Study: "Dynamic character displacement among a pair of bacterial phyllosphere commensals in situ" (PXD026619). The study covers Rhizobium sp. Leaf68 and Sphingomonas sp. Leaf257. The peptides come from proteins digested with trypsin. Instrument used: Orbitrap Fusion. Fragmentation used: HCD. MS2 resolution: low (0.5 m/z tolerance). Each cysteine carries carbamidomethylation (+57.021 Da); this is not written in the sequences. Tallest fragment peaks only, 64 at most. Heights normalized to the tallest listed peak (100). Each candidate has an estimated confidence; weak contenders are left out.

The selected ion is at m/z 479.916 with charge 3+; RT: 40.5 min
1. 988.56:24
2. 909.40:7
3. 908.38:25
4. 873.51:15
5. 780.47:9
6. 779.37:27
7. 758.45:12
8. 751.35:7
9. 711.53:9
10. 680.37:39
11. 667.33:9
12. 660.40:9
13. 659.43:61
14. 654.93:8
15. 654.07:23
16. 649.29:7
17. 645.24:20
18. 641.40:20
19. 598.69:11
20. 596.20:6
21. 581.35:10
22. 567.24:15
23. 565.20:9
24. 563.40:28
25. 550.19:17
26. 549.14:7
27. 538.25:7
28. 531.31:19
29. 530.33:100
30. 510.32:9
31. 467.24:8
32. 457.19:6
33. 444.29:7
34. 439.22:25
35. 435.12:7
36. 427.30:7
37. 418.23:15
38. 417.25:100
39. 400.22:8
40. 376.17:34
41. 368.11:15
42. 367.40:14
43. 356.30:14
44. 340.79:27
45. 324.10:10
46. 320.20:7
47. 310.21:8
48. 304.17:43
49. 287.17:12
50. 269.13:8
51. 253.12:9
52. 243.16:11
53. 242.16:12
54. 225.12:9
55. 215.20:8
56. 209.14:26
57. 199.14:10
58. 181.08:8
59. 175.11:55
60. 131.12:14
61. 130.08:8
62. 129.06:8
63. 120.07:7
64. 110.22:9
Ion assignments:
175.11  y1 +R
304.17  y2 +E
417.25  y3 +I
209.14  y3^2
530.33  y4 +I
659.43  y5 +E
758.45  y6 +V
873.51  y7 +D
988.56  y8 +D
563.40  y9^2 +H
376.17  y9^3
598.69  y10^2 +A
242.16  b2 +LQ
565.20  b5 +AHD
680.37  b6 +D
340.79  b6^2
779.37  b7 +V
908.38  b8 +E
287.17  y2-17
400.22  y3-17
641.40  y5-18
225.12  b2-17
110.22  imm H
418.23  y3+i
531.31  y4+i
660.40  y5+i
780.47  b7+i
909.40  b8+i
Best match: LQAHDDVEIIER
Confidence: high
PTMs: none; Molecular formula: C61H100N18O22; Backbone bonds with an ion: 10 of 11; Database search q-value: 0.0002; Protein: LytTR family DNA-binding domain-containing protein (N4G62_15740, A0ABU5LUU1); Measured neutral mass: 1436.726 Da